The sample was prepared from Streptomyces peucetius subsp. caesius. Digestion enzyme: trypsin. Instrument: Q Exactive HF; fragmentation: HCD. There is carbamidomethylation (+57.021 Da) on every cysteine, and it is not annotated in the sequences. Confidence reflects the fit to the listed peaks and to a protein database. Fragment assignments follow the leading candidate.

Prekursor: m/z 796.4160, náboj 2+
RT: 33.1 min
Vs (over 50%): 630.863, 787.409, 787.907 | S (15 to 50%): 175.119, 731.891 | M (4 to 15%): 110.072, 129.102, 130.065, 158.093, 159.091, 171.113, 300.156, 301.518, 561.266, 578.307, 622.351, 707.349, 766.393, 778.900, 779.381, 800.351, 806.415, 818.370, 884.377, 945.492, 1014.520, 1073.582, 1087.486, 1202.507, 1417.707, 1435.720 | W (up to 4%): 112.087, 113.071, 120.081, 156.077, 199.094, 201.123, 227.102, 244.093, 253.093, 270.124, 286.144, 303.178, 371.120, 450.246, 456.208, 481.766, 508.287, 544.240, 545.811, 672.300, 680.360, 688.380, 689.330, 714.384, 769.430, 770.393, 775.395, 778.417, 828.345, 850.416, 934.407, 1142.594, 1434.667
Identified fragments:
- 175.119: y1
- 303.178: y3
- 450.246: y4
- 578.307: y5
- 707.349: y6
- 806.415: y7
- 481.766: y8(2+)
- 545.811: y9(2+)
- 630.863: y11(2+)
- 688.380: y12(2+)
- 731.891: y13(2+)
- 1014.520: b9
- 1417.707: b13
- 158.093: y1-NH3
- 945.492: y8-NH3
- 1073.582: y9-NH3
- 622.351: y11-NH3(2+)
- 371.120: b4-H2O
- 787.409: precursor-H2O(2+)
- 787.907: precursor-NH3(2+)
- 171.113: GI internal
- 112.087: imm. R-NH3
- 120.081: imm. F
Potential peptides:
- ESDGIKRVEQFAGR	0.99
Mods: none | Molecular formula: C67H110N22O23 | Error: +3.8 ppm | Order taken from the database: G4-I5, A12-G13